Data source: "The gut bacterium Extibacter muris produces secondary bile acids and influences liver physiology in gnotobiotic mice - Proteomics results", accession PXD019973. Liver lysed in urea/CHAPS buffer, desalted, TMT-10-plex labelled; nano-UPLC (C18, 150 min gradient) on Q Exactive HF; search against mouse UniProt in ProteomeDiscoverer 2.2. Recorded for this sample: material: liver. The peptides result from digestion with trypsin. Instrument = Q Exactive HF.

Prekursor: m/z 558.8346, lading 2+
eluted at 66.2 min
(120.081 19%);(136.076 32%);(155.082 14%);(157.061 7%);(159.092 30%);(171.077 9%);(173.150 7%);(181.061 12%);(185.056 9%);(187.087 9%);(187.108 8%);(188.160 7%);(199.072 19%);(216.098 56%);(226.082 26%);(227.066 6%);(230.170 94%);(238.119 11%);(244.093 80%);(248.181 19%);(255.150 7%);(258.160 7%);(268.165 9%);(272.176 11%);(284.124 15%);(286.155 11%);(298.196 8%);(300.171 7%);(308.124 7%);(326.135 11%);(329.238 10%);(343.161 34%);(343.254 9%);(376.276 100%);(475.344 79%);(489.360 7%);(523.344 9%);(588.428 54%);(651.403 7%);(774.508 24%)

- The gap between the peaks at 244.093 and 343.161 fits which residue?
  The gap equals 99.068 and corresponds to valine (V), which has a residue mass of 99.068.

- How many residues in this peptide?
  The peptide is 7 residues long.

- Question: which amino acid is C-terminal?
  The residue is lysine (K).

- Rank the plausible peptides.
  1. NEVWLVK[+229.1629] - confident, 98%

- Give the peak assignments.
  - immonium W, 159.092
- a_2, 216.098
- b_2-H2O, 226.082
- b_2-NH3, 227.066
- cleaved tag, 230.170
- b_2, 244.093
- VW-CO internal, 258.160
- WL-CO internal, 272.176
- VW internal, 286.155
- WL internal, 300.171
- b_3-NH3, 326.135
- b_3, 343.161
- y_1, 376.276
- y_2, 475.344
- y_3, 588.428
- y_4, 774.508

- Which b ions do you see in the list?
  b2 and b3.

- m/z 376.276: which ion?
  Ion: y_1. m/z: 376.276. Corresponds to the last residue (K), charge 1+.

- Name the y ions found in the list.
  y1, y2, y3 and y4.